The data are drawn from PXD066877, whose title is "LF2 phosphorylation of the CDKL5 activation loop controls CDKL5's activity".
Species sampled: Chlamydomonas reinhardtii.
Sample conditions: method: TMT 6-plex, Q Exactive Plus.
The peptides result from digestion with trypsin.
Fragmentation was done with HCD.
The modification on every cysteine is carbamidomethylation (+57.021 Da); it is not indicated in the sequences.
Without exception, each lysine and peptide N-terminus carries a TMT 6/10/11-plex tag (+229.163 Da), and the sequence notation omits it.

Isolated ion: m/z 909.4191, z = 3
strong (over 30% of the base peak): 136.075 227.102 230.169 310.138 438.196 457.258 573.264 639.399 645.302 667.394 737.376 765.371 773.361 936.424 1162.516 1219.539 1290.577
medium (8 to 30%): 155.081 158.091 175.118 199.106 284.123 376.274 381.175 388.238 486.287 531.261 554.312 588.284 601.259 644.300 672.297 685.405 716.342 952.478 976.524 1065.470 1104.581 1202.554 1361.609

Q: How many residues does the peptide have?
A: 28 residues long.

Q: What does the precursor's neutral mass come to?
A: M = (m/z − 1.00728) × 3 = 2725.235 Da.

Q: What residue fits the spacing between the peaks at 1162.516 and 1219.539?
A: The gap is 57.023, which matches glycine (G), residue mass 57.021.

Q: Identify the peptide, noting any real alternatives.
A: SAS[+79.9663]PLPPDAGYAAGPEYGAGGGGGAGGR
Probability: 98%

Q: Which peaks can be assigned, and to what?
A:
* 175.118 = y1
* 531.261 = y7
* 588.284 = y8
* 645.302 = y9
* 716.342 = y10
* 773.361 = y11
* 936.424 = y12
* 1065.470 = y13
* 1162.516 = y14
* 1219.539 = y15
* 1290.577 = y16
* 1361.609 = y17
* 388.238 = b2
* 765.371 = b5
* 1202.554 = b10
* 158.091 = y1-NH3
* 457.258 = b3-H3PO4
* 554.312 = b4-H3PO4
* 667.394 = b5-H3PO4
* 976.524 = b8-H3PO4
* 1104.581 = b10-H3PO4
* 737.376 = a5
* 155.081 = GP internal
* 199.106 = PE-CO internal
* 227.102 = PE internal
* 284.123 = PDA internal
* 310.138 = PPD internal
* 381.175 = PPDA internal
* 438.196 = PPDAG internal
* 601.259 = PPDAGY internal
* 136.075 = immonium Y
* 230.169 = tag ion

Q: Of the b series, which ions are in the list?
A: b2, b5 and b10.